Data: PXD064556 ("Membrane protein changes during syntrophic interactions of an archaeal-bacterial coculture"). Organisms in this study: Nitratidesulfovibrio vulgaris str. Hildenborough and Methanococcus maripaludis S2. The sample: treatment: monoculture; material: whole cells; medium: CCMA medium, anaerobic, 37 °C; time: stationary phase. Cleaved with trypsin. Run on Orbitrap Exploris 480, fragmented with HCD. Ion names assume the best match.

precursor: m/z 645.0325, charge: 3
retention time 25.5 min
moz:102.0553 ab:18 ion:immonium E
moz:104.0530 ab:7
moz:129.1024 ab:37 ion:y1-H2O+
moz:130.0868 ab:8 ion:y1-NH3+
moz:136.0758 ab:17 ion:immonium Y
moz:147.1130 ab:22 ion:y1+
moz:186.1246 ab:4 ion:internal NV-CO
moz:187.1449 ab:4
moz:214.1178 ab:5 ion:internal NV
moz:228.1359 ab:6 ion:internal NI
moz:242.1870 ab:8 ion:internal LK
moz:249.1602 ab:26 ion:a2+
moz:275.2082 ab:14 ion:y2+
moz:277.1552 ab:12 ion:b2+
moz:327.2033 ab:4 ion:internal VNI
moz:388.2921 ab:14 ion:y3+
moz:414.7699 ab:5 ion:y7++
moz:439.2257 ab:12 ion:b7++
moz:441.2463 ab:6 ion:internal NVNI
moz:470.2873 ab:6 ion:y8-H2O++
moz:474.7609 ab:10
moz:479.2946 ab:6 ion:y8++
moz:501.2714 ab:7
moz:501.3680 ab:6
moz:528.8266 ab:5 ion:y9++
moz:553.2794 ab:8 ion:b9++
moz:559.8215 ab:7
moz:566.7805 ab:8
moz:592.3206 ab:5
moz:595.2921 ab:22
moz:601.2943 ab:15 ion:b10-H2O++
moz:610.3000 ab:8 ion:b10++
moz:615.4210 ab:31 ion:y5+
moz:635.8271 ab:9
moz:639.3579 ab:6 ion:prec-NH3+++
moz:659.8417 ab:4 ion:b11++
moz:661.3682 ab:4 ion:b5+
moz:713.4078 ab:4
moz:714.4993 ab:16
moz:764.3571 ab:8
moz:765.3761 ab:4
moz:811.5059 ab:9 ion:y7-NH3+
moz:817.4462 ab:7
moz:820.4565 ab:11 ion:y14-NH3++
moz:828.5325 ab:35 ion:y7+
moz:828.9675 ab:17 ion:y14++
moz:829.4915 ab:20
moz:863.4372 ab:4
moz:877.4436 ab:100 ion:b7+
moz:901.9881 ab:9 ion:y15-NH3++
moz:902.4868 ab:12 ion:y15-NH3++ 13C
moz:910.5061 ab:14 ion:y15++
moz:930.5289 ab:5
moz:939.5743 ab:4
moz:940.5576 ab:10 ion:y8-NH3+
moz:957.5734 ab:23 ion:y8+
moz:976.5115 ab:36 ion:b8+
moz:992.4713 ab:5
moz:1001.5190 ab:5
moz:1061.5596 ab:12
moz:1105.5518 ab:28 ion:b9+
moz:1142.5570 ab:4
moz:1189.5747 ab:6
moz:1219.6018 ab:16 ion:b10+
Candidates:
1. LYIRDTDVENVNILKK, probability 99%
Mods: none
Calculated mass: 1932.0680 Da
Matched intensity: 77%
Backbone bonds with an ion: 11 of 15
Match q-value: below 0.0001
Protein match: Flavoprotein related protein (MMP1167, Q6LY26)
Taxon: Methanococcus maripaludis